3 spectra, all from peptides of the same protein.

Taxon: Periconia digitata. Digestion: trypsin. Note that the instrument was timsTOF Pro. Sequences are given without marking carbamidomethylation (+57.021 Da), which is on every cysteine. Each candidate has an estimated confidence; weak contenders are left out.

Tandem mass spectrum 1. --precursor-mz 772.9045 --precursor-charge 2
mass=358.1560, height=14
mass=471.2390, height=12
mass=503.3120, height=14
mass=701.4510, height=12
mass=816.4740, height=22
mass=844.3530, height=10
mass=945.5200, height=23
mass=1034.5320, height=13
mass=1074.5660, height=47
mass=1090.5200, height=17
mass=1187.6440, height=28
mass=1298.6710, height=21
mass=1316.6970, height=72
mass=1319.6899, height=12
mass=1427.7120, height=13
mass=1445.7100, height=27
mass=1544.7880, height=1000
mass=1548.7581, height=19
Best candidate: VEELEEDVVDLKK
Posterior probability: 99%
Identified fragments:
prec 1544.7880
y(11) 1316.6970
y(9) 1074.5660
y(10) 1187.6440
y(12) 1445.7100
y(8) 945.5200
y(7) 816.4740
y(11)-H2O 1298.6710
b(3) 358.1560
y(4) 503.3120
y(12)-H2O 1427.7120
b(4) 471.2390
y(6) 701.4510
b(7) 844.3530

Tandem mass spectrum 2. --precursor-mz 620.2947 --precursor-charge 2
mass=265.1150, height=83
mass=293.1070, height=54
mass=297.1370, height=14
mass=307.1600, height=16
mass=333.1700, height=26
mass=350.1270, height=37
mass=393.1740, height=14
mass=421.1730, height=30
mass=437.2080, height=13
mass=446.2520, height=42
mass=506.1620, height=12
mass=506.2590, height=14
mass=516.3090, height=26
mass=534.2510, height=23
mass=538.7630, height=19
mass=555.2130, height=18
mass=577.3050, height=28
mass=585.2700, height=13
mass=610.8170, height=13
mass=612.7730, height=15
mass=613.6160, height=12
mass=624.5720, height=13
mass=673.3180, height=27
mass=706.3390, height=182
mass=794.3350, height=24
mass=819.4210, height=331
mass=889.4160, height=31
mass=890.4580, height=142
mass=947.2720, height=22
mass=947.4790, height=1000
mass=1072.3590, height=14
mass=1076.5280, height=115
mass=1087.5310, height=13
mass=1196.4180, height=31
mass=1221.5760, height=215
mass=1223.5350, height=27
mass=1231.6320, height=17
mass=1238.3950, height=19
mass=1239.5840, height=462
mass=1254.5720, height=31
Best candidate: YEGALEMLGEK
Posterior probability: 99%
Identified fragments:
y(9) 947.4790
prec 1239.5840
y(7) 819.4210
y(6) 706.3390
y(8) 890.4580
y(10) 1076.5280
a(2) 265.1150
b(2) 293.1070
y(4) 446.2520
b(3) 350.1270
b(4) 421.1730
y(3) 333.1700
b(7) 794.3350
b(5) 534.2510
y(10) 2+ 538.7630
a(5) 506.2590
a(4) 393.1740

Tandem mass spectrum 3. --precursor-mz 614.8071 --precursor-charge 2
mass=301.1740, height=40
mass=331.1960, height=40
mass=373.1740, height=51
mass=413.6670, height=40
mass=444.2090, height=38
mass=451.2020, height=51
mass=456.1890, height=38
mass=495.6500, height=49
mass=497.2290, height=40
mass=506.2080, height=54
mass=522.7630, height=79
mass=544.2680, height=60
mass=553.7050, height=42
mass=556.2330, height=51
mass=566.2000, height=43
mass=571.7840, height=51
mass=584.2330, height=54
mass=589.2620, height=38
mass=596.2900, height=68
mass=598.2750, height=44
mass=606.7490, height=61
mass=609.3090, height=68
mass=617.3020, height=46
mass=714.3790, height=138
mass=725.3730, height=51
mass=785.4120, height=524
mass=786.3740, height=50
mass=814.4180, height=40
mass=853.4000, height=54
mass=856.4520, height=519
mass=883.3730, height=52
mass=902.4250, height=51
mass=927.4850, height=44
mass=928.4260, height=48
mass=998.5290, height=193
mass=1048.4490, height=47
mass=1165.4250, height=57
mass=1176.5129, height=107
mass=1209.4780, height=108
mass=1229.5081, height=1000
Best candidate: ETAAAAVAQDPGK
Posterior probability: 99%
Identified fragments:
y(8) 785.4120
y(9) 856.4520
y(11) 998.5290
y(7) 714.3790
y(5) 544.2680
b(4) 373.1740
b(10) 928.4260
y(6)-NH3 598.2750
y(10) 927.4850
b(6)-H2O 497.2290
b(5) 444.2090

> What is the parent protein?
TATA element modulatory factor 1 TATA binding domain-containing protein (PDIGIT_LOCUS7282, A0A9W4UH64).

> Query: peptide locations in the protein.
ETAAAAVAQDPGK (38-50), YEGALEMLGEK (844-854), VEELEEDVVDLKK (858-870).

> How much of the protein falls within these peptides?
In residues: 37 of 880, or 4%.